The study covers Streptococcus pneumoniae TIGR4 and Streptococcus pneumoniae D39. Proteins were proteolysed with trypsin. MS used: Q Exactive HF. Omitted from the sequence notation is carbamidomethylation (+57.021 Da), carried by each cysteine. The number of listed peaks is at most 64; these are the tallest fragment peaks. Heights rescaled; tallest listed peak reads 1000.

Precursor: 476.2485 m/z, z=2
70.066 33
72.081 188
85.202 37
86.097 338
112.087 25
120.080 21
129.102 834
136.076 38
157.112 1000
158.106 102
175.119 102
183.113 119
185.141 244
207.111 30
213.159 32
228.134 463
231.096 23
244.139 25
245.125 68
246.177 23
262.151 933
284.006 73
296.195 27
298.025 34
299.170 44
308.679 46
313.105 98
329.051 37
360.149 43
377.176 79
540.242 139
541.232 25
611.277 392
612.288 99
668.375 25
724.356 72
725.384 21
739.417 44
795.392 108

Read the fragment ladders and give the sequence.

The precursor has m/z 476.2485 and charge 2+, which gives a neutral mass of 950.482 Da.

y ladder, starting at 19.018 for water plus a proton, read from the C-terminus:
y1 175.119: +156.101 = R
y2 262.151: +87.032 = S
y3 377.176: +115.025 = D
y4 540.242: +163.066 = Y
y5 611.277: +71.035 = A
y6 724.356: +113.079 = L/I
y7 795.392: +71.036 = A
Step from the last y ion to MH+: 156.10 = tentatively R, or G + V, order unknown

Reading, N- to C-terminus: [156.10 Da]ALAYDSR (unresolved stretches are given as masses). L stands for leucine or isoleucine, which have the same mass.

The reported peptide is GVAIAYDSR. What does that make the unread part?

156.10 Da is GV, whose residues add up to 156.090.
Peptide mass: 950.482 Da (calculated).

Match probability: 0.99
Fragment ions:
mz,ion
175.119,y1
262.151,y2
377.176,y3
540.242,y4
611.277,y5
724.356,y6
795.392,y7
228.134,b3
244.139,y2-H2O
245.125,y2-NH3
360.149,y3-NH3
129.102,a2
72.081,V immonium
86.097,L/I immonium
112.087,R-NH3 immonium
136.076,Y immonium